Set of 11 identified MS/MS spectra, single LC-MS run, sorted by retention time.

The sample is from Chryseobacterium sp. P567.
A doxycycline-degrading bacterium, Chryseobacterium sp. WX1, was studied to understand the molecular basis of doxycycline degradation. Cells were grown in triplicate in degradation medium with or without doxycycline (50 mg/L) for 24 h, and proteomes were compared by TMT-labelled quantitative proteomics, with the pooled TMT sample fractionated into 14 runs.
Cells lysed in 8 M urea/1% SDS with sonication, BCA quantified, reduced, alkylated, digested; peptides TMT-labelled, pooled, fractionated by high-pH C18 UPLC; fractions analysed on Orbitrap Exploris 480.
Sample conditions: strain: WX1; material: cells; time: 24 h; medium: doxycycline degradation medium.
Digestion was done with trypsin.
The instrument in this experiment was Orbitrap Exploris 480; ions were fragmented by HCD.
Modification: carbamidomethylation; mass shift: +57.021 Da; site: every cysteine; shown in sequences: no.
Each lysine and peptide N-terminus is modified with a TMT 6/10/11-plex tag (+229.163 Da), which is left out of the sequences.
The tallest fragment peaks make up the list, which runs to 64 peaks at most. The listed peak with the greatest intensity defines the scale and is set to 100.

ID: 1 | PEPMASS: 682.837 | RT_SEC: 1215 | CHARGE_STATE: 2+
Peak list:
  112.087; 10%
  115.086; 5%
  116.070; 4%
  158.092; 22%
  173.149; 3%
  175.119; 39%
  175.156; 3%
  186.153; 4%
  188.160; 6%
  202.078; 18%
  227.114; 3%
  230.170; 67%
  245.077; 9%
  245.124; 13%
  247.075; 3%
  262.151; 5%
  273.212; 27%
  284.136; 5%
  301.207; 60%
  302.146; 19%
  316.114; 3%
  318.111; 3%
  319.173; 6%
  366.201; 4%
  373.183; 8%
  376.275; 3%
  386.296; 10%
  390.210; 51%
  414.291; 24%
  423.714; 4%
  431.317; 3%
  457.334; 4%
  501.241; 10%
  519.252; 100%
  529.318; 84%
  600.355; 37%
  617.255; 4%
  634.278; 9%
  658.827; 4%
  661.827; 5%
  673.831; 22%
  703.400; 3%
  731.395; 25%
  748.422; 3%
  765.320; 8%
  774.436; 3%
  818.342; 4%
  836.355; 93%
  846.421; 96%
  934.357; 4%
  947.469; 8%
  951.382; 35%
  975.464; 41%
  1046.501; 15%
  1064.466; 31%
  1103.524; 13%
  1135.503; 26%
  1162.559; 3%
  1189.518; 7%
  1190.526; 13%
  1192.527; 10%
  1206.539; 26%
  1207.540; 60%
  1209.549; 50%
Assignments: 519.252 -> y5, 846.421 -> b6, 836.355 -> y8, 529.318 -> b3, 230.170 -> cleaved tag, 301.207 -> b1, 390.210 -> y4, 975.464 -> b7, 175.119 -> y1, 600.355 -> b4, 951.382 -> y9, 1064.466 -> y10, 273.212 -> a1, 731.395 -> b5, 414.291 -> b2, 673.831 -> p-H2O 2+, 158.092 -> y1-NH3, 302.146 -> y3-NH3, 1046.501 -> b8, 1103.524 -> b9, 245.124 -> y2-NH3, 112.087 -> imm(R-NH3), 501.241 -> y5-H2O, 386.296 -> a2, 245.077 -> int DE, 634.278 -> y6, 947.469 -> a7, 373.183 -> y4-NH3, 765.320 -> y7, 319.173 -> y3, 262.151 -> y2, 617.255 -> y6-NH3, 818.342 -> y8-H2O, 934.357 -> y9-NH3, 703.400 -> a5, 247.075 -> int MD, 318.111 -> int DAM, 316.114 -> int DEA
Possible peptides:
1. AIDAMDEAGSR	99%
Formula: C52[13C]4H94N15[15N]O21S
Matched intensity: 78%
Measured neutral mass: 1363.659 Da
Order taken from the database: none

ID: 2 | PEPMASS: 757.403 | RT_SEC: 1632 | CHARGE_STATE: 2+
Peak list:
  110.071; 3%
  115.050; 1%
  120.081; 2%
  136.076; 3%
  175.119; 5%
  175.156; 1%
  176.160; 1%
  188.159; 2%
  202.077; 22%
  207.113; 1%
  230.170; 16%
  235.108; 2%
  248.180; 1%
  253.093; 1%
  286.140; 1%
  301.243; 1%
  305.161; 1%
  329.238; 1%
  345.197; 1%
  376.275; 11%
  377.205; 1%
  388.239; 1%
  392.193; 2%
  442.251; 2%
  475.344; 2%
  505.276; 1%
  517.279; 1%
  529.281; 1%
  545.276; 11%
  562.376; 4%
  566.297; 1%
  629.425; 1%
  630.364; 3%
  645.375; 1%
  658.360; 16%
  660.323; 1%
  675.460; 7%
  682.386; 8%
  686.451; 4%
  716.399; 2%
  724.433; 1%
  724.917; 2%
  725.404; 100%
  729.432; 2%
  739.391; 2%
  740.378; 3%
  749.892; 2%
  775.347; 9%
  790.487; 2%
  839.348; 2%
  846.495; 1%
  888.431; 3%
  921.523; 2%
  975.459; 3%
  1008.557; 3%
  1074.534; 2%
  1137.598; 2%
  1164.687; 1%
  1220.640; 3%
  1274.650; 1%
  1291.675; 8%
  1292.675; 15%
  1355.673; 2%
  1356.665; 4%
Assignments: 725.404 -> p-CH4SO 2+, 230.170 -> cleaved tag, 376.275 -> y1, 775.347 -> b5-CH4SO, 675.460 -> y4, 562.376 -> y3, 888.431 -> b6-CH4SO, 975.459 -> b7-CH4SO, 1008.557 -> y7, 1137.598 -> y8, 475.344 -> y2, 1074.534 -> b8-CH4SO, 790.487 -> y5, 442.251 -> b2-CH4SO, 839.348 -> b5, 921.523 -> y6, 377.205 -> b1, 529.281 -> b3-CH4SO, 660.323 -> b4-CH4SO
Possible peptides:
1. M[Oxidation]ESMDISVK	90%
Formula: C58[13C]8H114N12[15N]2O21S2
Matched intensity: 53%
From protein: Band 7 family protein (AOB46_13945, A0A0N0IVG0)
Measured neutral mass: 1512.791 Da
Order taken from the database: none

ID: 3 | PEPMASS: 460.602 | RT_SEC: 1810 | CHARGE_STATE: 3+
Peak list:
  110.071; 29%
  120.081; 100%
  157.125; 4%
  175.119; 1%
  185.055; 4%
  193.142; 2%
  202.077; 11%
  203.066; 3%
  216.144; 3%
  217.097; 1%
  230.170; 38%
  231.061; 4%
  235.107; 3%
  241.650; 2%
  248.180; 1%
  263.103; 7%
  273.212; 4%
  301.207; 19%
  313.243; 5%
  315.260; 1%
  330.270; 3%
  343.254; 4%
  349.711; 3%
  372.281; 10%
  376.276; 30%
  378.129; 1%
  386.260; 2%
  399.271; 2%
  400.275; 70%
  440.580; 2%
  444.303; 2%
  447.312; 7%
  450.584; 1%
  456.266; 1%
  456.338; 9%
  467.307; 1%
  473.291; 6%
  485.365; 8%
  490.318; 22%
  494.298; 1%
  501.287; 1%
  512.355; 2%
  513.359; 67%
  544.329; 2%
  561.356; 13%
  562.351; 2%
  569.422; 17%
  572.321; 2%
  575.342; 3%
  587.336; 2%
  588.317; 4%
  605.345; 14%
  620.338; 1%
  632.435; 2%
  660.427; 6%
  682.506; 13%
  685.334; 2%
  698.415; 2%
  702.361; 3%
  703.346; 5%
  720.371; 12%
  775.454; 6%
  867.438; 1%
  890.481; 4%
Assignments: 120.081 -> imm(F), 400.275 -> b2, 513.359 -> b3, 230.170 -> cleaved tag, 376.276 -> y1, 490.318 -> y2, 301.207 -> b1, 605.345 -> y3, 720.371 -> y4, 372.281 -> a2, 485.365 -> a3, 263.103 -> int FD, 473.291 -> y2-NH3, 660.427 -> b4, 775.454 -> b5, 703.346 -> y4-NH3, 588.317 -> y3-NH3, 231.061 -> int DD, 890.481 -> b6, 273.212 -> a1, 203.066 -> int DD-CO, 702.361 -> y4-H2O, 235.107 -> int FD-CO, 632.435 -> a4, 587.336 -> y3-H2O, 378.129 -> int FDD, 867.438 -> y5
Possible peptides:
1. AVIFDDNK	99%
Formula: C57[13C]8H104N12[15N]2O18
Matched intensity: 73%
Measured neutral mass: 1378.784 Da
Order taken from the database: none

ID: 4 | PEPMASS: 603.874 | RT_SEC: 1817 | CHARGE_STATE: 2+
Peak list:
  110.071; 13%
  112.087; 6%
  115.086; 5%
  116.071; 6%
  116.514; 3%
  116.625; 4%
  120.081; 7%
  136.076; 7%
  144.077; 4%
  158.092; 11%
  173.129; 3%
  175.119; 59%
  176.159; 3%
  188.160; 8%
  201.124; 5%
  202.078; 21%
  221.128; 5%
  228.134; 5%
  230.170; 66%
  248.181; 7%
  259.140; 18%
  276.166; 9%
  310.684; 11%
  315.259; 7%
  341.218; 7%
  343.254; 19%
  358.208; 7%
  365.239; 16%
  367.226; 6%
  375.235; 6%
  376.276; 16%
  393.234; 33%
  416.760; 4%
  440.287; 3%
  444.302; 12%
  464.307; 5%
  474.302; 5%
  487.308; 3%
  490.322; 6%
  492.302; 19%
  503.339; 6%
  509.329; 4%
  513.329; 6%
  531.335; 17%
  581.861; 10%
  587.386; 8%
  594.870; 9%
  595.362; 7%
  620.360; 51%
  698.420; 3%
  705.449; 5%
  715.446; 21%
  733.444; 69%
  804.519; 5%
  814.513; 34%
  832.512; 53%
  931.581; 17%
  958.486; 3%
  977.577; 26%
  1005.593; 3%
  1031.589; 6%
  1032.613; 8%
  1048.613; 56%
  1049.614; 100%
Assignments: 733.444 -> b4, 230.170 -> cleaved tag, 175.119 -> y1, 832.512 -> b5, 620.360 -> b3, 814.513 -> y7, 393.234 -> b1, 715.446 -> y6, 492.302 -> b2, 259.140 -> y2-NH3, 931.581 -> b6, 365.239 -> a1, 158.092 -> y1-NH3, 594.870 -> p-H2O 2+, 276.166 -> y2, 587.386 -> y5, 358.208 -> y3-NH3, 341.218 -> int VQL, 136.076 -> imm(Y), 595.362 -> p-NH3 2+, 112.087 -> imm(R-NH3), 375.235 -> y3, 804.519 -> a5, 705.449 -> a4, 474.302 -> y4, 201.124 -> int VT, 464.307 -> a2, 228.134 -> int VQ, 698.420 -> y6-NH3, 440.287 -> int VQLV, 173.129 -> int VT-CO
Possible peptides:
1. YVQLVVTR	99%
Formula: C53[13C]4H96N13[15N]O14
Matched intensity: 58%
From protein: T9SS type A sorting domain-containing protein (EU348_06225, A0A411DKB0)
Measured neutral mass: 1205.733 Da
Order taken from the database: none

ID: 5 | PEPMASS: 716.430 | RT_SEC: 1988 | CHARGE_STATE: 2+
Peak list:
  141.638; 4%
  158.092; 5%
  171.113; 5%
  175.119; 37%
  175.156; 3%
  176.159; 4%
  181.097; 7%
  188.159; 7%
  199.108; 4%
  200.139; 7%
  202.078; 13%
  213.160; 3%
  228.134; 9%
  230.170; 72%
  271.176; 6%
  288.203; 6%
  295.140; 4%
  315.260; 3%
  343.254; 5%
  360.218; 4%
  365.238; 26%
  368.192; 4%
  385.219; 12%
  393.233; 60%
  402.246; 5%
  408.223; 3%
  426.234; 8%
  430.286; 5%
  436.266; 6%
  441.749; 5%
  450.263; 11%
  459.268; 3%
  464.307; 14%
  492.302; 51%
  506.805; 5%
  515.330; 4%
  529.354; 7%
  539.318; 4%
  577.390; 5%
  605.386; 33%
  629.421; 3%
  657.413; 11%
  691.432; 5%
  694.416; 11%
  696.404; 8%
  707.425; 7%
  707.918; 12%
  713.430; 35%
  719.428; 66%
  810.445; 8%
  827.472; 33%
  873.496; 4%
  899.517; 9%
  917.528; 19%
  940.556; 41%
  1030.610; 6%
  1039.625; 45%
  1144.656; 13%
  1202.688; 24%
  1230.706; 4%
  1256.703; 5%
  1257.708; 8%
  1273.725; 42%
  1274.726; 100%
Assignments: 230.170 -> cleaved tag, 719.428 -> b4, 393.233 -> b1, 492.302 -> b2, 1039.625 -> y9, 940.556 -> y8, 175.119 -> y1, 713.430 -> y6, 605.386 -> b3, 827.472 -> y7, 365.238 -> a1, 917.528 -> b6, 464.307 -> a2, 1144.656 -> b8, 385.219 -> y3-NH3, 707.918 -> p-NH3 2+, 899.517 -> b6-H2O, 228.134 -> int IN, 696.404 -> y6-NH3, 810.445 -> y7-NH3, 426.234 -> int INPT, 707.425 -> p-H2O 2+, 200.139 -> int IN-CO, 181.097 -> int PT-H2O, 1030.610 -> b7, 271.176 -> y2-NH3, 288.203 -> y2, 171.113 -> int PT-CO, 691.432 -> a4, 577.390 -> a3, 402.246 -> y3, 158.092 -> y1-NH3, 199.108 -> int PT, 539.318 -> int PTINI, 515.330 -> y4, 213.160 -> int VI
Possible peptides:
1. YVINPTINIR	99%
Formula: C63[13C]4H111N16[15N]O17
Matched intensity: 69%
From protein: Polysaccharide export protein (EU348_05110, A0A411DJR2)
Measured neutral mass: 1430.845 Da
Order taken from the database: P5-T6

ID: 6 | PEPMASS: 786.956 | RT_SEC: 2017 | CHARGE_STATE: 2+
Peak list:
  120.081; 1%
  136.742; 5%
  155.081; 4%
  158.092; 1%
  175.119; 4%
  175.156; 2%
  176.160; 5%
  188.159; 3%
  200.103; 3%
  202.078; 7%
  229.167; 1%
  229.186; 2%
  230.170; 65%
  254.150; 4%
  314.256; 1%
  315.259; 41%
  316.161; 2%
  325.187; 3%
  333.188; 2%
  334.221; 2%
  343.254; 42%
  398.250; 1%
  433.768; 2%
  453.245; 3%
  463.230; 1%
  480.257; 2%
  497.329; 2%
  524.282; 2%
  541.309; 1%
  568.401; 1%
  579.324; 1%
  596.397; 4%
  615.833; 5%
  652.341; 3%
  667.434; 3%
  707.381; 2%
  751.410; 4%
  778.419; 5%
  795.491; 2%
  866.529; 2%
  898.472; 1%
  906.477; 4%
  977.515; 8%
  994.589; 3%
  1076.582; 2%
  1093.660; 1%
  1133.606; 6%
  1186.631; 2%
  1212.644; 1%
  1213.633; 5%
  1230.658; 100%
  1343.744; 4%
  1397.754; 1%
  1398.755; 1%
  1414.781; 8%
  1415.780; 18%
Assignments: 1230.658 -> y12, 230.170 -> cleaved tag, 343.254 -> b1, 315.259 -> a1, 977.515 -> y9, 1133.606 -> y11, 778.419 -> y7, 615.833 -> y12 2+, 1213.633 -> y12-NH3, 175.119 -> y1, 155.081 -> int PG, 906.477 -> y8, 596.397 -> b4, 254.150 -> int PGV, 994.589 -> b8, 453.245 -> int PGVAQ, 200.103 -> int AQ, 325.187 -> int PGVA, 667.434 -> b5, 524.282 -> int PGVAQA, 866.529 -> b7, 707.381 -> y6, 480.257 -> y4, 795.491 -> b6, 497.329 -> b3, 1076.582 -> y10, 316.161 -> y3-NH3, 333.188 -> y3, 1093.660 -> b9, 579.324 -> y5, 463.230 -> y4-NH3, 1212.644 -> y12-H2O, 568.401 -> a4, 158.092 -> y1-NH3, 120.081 -> imm(F)
Possible peptides:
1. IPGVAQAQVFGTR	99%
Formula: C68[13C]4H118N19[15N]O19
Matched intensity: 82%
Measured neutral mass: 1571.897 Da
Order taken from the database: G11-T12

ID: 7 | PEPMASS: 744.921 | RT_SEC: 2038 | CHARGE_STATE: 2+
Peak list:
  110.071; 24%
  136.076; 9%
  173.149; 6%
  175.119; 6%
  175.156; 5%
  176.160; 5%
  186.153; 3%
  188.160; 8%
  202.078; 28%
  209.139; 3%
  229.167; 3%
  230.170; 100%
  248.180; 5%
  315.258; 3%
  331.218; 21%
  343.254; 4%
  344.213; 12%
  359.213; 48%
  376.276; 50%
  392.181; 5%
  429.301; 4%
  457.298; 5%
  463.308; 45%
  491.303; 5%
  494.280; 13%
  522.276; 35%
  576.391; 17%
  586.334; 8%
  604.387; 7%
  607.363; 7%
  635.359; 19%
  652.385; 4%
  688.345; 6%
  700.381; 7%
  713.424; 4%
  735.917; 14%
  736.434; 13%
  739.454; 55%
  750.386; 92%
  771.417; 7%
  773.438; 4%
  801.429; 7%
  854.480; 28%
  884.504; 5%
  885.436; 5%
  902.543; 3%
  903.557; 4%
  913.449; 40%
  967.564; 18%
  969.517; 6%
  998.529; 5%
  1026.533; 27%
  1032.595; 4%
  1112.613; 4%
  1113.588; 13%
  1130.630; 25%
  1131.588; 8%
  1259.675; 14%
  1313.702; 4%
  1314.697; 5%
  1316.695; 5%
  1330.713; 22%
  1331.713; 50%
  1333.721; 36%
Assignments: 230.170 -> cleaved tag, 750.386 -> b4, 739.454 -> y4, 376.276 -> y1, 359.213 -> b1, 463.308 -> y2, 913.449 -> b5, 522.276 -> b2, 854.480 -> y5, 1026.533 -> b6, 1130.630 -> y7, 331.218 -> a1, 635.359 -> b3, 967.564 -> y6, 576.391 -> y3, 735.917 -> p-H2O 2+, 494.280 -> a2, 136.076 -> imm(Y), 607.363 -> a3, 392.181 -> int YLD, 1112.613 -> y7-H2O
Possible peptides:
1. EYLDYISK	99%
Formula: C64[13C]8H111N11[15N]2O20
Matched intensity: 63%
From protein: GAF domain-containing protein (EU348_14140, A0A411DPN5)
Measured neutral mass: 1487.827 Da
Order taken from the database: none

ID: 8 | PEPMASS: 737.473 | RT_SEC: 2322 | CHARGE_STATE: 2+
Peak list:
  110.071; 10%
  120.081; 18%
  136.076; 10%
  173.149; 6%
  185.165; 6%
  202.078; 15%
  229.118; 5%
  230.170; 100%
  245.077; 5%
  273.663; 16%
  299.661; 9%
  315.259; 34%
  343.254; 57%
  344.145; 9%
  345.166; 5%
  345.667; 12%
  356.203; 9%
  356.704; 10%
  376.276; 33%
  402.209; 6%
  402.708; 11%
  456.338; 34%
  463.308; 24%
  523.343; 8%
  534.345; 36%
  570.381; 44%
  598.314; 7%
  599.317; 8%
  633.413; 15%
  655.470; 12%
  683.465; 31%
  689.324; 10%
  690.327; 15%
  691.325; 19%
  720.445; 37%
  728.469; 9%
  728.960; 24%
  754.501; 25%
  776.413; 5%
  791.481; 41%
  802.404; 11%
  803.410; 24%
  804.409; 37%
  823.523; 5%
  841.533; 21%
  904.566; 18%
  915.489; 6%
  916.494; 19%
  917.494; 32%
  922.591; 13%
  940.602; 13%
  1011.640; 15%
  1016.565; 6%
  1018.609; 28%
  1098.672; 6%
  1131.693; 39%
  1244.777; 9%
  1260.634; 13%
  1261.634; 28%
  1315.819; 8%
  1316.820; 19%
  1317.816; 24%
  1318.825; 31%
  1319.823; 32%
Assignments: 230.170 -> cleaved tag, 343.254 -> b1, 570.381 -> b3, 791.481 -> y6, 1131.693 -> y9, 720.445 -> y5, 534.345 -> y3, 315.259 -> a1, 456.338 -> b2, 376.276 -> y1, 683.465 -> b4, 1018.609 -> y8, 754.501 -> b5, 463.308 -> y2, 728.960 -> p-NH3 2+, 841.533 -> b6, 904.566 -> y7, 633.413 -> y4, 1011.640 -> b8, 940.602 -> b7, 922.591 -> b7-H2O, 655.470 -> a4, 728.469 -> p-H2O 2+, 1098.672 -> b9, 823.523 -> b6-H2O
Possible peptides:
1. ILNLASVASK	99%
Formula: C61[13C]8H122N14[15N]2O18
Matched intensity: 57%
Measured neutral mass: 1472.931 Da
Order taken from the database: none

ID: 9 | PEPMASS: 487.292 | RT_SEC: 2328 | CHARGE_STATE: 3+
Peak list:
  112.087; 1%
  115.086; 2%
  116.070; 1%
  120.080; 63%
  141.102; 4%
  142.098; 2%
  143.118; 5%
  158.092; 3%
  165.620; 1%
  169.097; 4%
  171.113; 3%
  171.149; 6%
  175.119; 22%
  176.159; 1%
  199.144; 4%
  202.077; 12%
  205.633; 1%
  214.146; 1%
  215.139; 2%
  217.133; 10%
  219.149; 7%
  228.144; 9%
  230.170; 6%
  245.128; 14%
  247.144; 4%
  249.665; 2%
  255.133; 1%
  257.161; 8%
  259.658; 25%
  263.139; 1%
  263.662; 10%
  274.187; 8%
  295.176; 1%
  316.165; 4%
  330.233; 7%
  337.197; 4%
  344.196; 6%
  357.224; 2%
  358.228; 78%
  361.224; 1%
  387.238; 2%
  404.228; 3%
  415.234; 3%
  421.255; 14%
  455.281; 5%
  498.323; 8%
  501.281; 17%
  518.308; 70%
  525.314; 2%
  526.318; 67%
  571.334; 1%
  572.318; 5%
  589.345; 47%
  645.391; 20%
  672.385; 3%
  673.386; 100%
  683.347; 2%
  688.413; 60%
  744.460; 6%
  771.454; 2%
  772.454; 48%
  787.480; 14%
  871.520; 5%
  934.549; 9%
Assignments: 673.386 -> b4, 358.228 -> b1, 518.308 -> y4, 526.318 -> b3, 120.080 -> imm(F), 688.413 -> y6, 772.454 -> b5, 589.345 -> y5, 259.658 -> y4 2+, 175.119 -> y1, 645.391 -> a4, 501.281 -> y4-NH3, 787.480 -> y7, 245.128 -> int PF, 421.255 -> y3, 217.133 -> int PF-CO, 934.549 -> y8, 498.323 -> a3, 274.187 -> y2, 257.161 -> y2-NH3, 219.149 -> int FV-CO, 330.233 -> a1, 744.460 -> a5, 230.170 -> cleaved tag, 171.149 -> int VV-CO, 344.196 -> int PFV, 455.281 -> b2, 572.318 -> y5-NH3, 143.118 -> int VA-CO, 871.520 -> b6, 316.165 -> int PAF, 169.097 -> int PA, 247.144 -> int FV, 199.144 -> int VV, 141.102 -> int PA-CO, 404.228 -> y3-NH3, 158.092 -> y1-NH3, 171.113 -> int VA, 415.234 -> int PAFV, 112.087 -> imm(R-NH3), 295.176 -> y5 2+
Possible peptides:
1. QPAFVVAPFVR	99%
Formula: C68[13C]4H111N16[15N]O15
Matched intensity: 92%
From protein: Porin family protein (EU348_02495, A0A411DI92)
Measured neutral mass: 1458.854 Da
Order taken from the database: none

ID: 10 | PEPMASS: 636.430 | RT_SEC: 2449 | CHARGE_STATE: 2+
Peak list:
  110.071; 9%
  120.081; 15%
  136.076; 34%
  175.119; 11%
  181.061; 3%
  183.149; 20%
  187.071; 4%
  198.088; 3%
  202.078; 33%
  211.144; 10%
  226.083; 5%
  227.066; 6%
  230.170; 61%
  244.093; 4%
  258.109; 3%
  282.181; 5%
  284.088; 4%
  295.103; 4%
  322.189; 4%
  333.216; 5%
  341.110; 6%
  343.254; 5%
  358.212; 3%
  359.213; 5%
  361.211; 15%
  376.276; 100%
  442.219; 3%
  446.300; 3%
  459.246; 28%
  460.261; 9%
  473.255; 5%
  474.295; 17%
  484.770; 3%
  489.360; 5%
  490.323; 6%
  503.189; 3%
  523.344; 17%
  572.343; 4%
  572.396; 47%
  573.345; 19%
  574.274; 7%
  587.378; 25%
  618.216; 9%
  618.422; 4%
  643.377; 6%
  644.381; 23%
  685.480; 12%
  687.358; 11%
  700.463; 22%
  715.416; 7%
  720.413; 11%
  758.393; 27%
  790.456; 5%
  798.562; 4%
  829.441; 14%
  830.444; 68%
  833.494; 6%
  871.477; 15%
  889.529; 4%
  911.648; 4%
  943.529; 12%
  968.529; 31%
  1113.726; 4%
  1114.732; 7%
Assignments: 376.276 -> y1, 230.170 -> cleaved tag, 572.396 -> y3, 587.378 -> b3, 700.463 -> b4, 474.295 -> b2, 361.211 -> b1, 685.480 -> y4, 333.216 -> a1, 798.562 -> y5, 911.648 -> y6, 446.300 -> a2
Possible peptides:
1. MLIIPVK	95%
Formula: C55[13C]8H112N10[15N]2O12S
Matched intensity: 36%
Measured neutral mass: 1270.845 Da
Order taken from the database: P5-V6

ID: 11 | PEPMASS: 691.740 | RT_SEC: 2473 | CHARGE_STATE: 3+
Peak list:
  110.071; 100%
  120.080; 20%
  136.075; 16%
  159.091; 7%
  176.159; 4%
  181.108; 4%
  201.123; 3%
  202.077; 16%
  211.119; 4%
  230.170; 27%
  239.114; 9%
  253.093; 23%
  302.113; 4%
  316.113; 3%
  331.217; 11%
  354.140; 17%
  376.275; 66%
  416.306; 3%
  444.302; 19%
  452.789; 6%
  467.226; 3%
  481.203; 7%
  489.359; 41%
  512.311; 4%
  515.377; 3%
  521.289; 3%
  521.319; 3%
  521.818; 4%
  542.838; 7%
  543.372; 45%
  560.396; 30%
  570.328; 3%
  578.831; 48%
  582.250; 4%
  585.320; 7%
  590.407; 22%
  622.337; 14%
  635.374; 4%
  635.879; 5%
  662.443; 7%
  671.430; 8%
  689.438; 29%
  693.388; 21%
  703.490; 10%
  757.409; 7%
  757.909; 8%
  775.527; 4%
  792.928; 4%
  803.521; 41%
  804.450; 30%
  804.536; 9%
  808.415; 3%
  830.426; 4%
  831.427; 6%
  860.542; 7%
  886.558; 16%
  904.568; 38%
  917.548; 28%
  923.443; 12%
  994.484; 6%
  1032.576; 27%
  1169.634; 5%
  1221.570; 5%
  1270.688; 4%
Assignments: 110.071 -> imm(H), 376.275 -> y1, 578.831 -> b8 2+, 543.372 -> b3, 803.521 -> b5, 489.359 -> y2, 904.568 -> b6, 560.396 -> y3, 689.438 -> y4, 917.548 -> y6, 1032.576 -> y7, 230.170 -> cleaved tag, 253.093 -> int HD, 120.080 -> imm(F), 444.302 -> b2, 354.140 -> int THD, 886.558 -> b6-H2O, 331.217 -> b1, 239.114 -> int TH, 757.909 -> b11 2+ M+1, 671.430 -> y4-H2O, 481.203 -> int HDLD, 757.409 -> b11 2+, 585.320 -> y8 2+, 1169.634 -> y8, 635.879 -> b9 2+ M+1, 775.527 -> a5, 635.374 -> b9 2+, 512.311 -> b7-H2O 2+, 521.818 -> b7 2+ M+1, 211.119 -> int TH-CO, 792.928 -> b12 2+, 1270.688 -> y9, 515.377 -> a3, 521.319 -> b7 2+, 467.226 -> int ITHD, 416.306 -> a2, 316.113 -> int DEA
Possible peptides:
1. TIVFITHDLDEAIK	99%
Formula: C90[13C]8H159N19[15N]2O27
Matched intensity: 76%
Measured neutral mass: 2072.198 Da
Order taken from the database: F4-I5